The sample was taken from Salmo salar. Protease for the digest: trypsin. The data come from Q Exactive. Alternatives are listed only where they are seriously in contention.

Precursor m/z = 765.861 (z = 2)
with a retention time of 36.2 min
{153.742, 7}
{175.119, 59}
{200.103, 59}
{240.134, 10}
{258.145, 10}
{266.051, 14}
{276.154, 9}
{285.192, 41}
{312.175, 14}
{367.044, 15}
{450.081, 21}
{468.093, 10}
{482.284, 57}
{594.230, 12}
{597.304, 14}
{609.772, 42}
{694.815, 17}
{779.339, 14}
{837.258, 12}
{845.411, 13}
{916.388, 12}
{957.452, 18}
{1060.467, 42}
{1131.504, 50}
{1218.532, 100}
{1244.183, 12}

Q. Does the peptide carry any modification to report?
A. None to report.

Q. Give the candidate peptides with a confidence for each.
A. AAGLSACCKEDAVHR (0.99)

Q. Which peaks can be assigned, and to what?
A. 175.119 y(1); 200.103 b(3); 240.134 internal KE-H2O; 258.145 internal KE; 312.175 y(2); 482.284 y(4); 597.304 y(5); 609.772 y(11)++; 694.815 y(13)++; 916.388 b(10)-H2O; 957.452 y(8); 1060.467 y(9); 1131.504 y(10); 1218.532 y(11)

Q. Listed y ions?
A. y1, y2, y4, y5, y8, y9, y10, y11 and y13.

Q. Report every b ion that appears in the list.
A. b3.